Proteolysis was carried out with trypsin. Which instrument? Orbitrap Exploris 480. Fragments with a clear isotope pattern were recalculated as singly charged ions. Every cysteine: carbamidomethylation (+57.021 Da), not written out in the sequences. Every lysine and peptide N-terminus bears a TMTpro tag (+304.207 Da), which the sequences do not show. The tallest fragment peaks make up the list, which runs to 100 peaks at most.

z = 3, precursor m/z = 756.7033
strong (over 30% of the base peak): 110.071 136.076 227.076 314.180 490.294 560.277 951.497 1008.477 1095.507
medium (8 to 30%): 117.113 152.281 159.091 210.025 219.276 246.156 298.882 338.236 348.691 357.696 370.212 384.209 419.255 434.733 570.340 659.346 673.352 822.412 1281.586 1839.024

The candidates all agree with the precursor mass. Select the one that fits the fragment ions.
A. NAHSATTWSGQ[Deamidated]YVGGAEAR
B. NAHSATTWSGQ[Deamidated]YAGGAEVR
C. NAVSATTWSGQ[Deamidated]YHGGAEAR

Answer A: NAHSATTWSGQ[Deamidated]YVGGAEAR.

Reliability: highly likely
Peaks accounted for: immonium H 110.071, immonium Y 136.076, immonium W 159.091, y_2 246.156, b_3^2 314.180, b_4-H2O^2 348.691, b_4^2 357.696, b_5-H2O^2 384.209, b_1 419.255, b_6-H2O^2 434.733, b_2 490.294, y_6 560.277, y_7 659.346, y_8 822.412, y_10 1008.477, y_11 1095.507, y_12 1281.586